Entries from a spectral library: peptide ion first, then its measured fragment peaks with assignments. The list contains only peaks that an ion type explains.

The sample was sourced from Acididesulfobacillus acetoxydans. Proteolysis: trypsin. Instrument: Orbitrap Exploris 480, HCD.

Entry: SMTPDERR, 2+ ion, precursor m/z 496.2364
175.1199:100 "y1+", 219.0808:49 "b2+", 336.6758:41 "y5++",
191.0856:36 "a2+", 655.3239:35 "y5-NH3+", 672.3450:30 "y5+",
387.2016:25 "y6++", 104.0531:24 "Imm-M", 756.3597:20 "y6-NH3+",
460.2662:17 "y3+", 112.0876:17 "Imm-R-NH3", 654.3302:17 "y5-H2O+",
320.1296:14 "b3+", 331.2224:13 "y2+"
Certainty: firm, 99%

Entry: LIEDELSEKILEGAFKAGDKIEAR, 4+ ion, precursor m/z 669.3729
816.7697:100 "y22+++", 199.1815:73 "a2+", 854.4612:33 "y23+++",
981.5318:27 "y18++", 773.7464:23 "y21+++", 859.4785:19 "y8+",
227.1772:19 "b2+", 735.4077:14 "y20+++", 809.4636:13 "y15++",
696.3767:13 "y13++", 752.9151:12 "y14++", 692.4005:10 "y19+++",
873.4827:9 "y16++", 616.3766:9 "y5+", 246.1585:8 "y2+",
120.0815:7 "Imm-F"
Certainty: good, 90%

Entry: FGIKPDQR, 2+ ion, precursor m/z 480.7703
303.1791:100 "y2+", 515.2596:99 "y4+", 643.3558:36 "y5+",
658.3591:28 "b6+", 322.1813:19 "y5++", 407.2344:17 "y7++",
120.0813:17 "Imm-F", 205.0981:12 "b2+", 813.4557:8 "y7+",
756.4441:8 "y6+", 242.1874:7 "internal IK", 175.1197:7 "y1+",
286.1528:5 "y2-NH3+", 498.2336:4 "y4-NH3+", 318.1814:4 "b3+",
378.7214:3 "y6++", 313.6693:3 "y5-NH3++", 177.1031:3 "a2+",
341.1850:3 "internal KPD", 446.2806:3 "b4+", 285.1687:3 "y2-H2O+",
418.2057:2 "y3+"
Certainty: firm, 99%

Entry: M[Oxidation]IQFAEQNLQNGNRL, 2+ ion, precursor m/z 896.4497
1403.7087:100 "y12+", 1256.6423:93 "y11+", 389.1870:83 "b3+",
1185.6095:72 "y10+", 233.1332:68 "a2+", 1056.5603:60 "y9+",
928.4969:44 "y8+", 701.3730:38 "y6+", 573.3134:37 "y5+",
1531.7827:37 "y13+", 261.1285:32 "b2+", 459.2675:26 "y4+",
536.2565:21 "b4+", 101.0714:21 "Imm-Q", 325.1904:16 "b3-CH4SO+",
1514.7529:16 "y13-NH3+", 1168.5811:15 "y10-NH3+", 757.3801:14 "y13-H2O++",
472.2545:13 "b4-CH4SO+", 607.2928:13 "b5+", 1386.6752:13 "y12-NH3+",
1239.6176:12 "y11-NH3+", 1039.5227:11 "y9-NH3+", 736.3377:10 "b6+",
508.2577:10 "a4+", 556.2800:8 "y5-NH3+", 887.9402:7 "precursor-NH3++",
1091.5217:7 "b9+", 201.0889:7 "internal AE", 288.2037:7 "y2+",
276.1347:7 "internal QF"
Certainty: firm, 99%

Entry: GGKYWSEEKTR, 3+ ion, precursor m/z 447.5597
749.3829:100 "y6+", 533.3084:69 "y4+", 175.1203:64 "y1+",
468.2346:49 "y7++", 549.7676:49 "y8++", 136.0764:41 "Imm-Y",
276.1684:38 "y2+", 404.2653:35 "y3+", 102.0557:30 "Imm-E",
662.3499:25 "y5+", 406.2070:25 "b4+", 441.8905:24 "precursor-NH3+++"
Certainty: firm, 99%